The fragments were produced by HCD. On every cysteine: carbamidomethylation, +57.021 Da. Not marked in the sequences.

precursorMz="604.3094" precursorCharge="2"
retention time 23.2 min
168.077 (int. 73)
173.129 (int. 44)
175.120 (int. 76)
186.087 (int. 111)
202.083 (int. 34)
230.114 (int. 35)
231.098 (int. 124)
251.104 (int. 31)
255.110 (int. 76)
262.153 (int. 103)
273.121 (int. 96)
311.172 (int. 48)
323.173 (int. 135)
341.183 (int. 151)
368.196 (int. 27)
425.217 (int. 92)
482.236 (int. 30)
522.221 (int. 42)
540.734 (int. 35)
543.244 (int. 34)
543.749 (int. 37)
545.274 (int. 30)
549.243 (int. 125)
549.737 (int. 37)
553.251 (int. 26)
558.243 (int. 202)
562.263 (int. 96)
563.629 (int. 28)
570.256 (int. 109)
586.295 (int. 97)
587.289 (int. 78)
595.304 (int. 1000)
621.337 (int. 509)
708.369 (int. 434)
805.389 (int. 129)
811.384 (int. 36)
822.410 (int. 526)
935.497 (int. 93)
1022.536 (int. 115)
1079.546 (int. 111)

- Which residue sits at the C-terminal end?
  R = arginine.

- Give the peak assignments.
  175.120 y1 | 262.153 y2 | 425.217 y3 | 621.337 y5 | 311.172 y5++ | 708.369 y6 | 822.410 y7 | 935.497 y8 | 1022.536 y9 | 1079.546 y10 | 186.087 b2 | 273.121 b3 | 805.389 y7-NH3 | 168.077 b2-H2O | 255.110 b3-H2O | 368.196 b4-H2O | 482.236 b5-H2O | 570.256 b6-NH3 | 595.304 p-H2O++ | 202.083 int NS | 251.104 int YS

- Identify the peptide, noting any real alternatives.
  * QGSINSPVYSR: 99%

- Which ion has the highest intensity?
  The peak at m/z 595.304 is the ion p-H2O++, which here means the whole peptide after loss of water.

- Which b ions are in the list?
  b2 and b3.

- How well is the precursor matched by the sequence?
  A theoretical m/z of 604.3069 puts the error at +4.1 ppm.